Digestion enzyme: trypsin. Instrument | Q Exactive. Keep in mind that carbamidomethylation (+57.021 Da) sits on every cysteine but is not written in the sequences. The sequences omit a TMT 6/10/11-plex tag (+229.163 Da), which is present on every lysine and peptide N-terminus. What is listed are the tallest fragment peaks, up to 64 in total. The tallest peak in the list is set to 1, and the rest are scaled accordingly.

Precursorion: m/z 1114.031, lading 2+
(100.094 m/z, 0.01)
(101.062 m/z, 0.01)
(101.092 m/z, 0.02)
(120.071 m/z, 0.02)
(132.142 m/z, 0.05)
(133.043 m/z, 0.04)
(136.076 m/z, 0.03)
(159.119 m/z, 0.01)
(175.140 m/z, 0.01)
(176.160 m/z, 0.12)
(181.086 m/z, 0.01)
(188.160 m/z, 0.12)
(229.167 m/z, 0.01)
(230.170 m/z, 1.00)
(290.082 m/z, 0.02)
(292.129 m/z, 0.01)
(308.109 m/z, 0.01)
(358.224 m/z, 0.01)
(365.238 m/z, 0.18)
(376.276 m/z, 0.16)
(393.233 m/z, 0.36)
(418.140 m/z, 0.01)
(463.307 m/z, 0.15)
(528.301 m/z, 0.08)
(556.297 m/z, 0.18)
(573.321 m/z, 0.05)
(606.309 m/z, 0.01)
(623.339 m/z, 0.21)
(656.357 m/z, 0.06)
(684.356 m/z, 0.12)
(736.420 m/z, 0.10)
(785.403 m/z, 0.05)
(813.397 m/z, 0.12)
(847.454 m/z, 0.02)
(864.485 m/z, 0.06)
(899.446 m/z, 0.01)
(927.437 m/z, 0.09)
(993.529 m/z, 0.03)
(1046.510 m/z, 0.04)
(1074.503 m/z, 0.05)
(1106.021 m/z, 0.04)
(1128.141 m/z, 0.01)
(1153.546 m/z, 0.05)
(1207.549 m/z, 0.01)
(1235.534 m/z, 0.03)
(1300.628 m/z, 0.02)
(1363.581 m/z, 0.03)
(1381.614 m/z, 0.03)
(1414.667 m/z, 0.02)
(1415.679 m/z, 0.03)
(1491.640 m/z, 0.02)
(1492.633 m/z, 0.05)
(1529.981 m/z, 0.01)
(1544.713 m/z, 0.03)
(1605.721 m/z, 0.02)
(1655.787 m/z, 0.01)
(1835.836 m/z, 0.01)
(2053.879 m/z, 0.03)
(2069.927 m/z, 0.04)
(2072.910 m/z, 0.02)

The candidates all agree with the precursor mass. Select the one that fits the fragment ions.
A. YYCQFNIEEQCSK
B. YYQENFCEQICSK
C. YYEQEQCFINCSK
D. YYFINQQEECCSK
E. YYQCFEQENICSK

B

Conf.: 0.99
Identified fragments: 376.276 y1 +K, 463.307 y2 +S, 623.339 y3 +C, 736.420 y4 +I, 864.485 y5 +Q, 993.529 y6 +E, 1153.546 y7 +C, 1300.628 y8 +F, 1414.667 y9 +N, 393.233 b1 +Y, 556.297 b2 +Y, 684.356 b3 +Q, 813.397 b4 +E, 927.437 b5 +N, 1074.503 b6 +F, 1363.581 b8 +CE, 1491.640 b9 +Q, 606.309 y3-NH3, 847.454 y5-NH3, 365.238 a1, 528.301 a2, 656.357 a3, 785.403 a4, 899.446 a5, 1046.510 a6, 290.082 CE internal, 292.129 YQ internal, 308.109 FC internal, 418.140 CEQ internal, 133.043 immonium C(cam), 136.076 immonium Y, 230.170 cleaved tag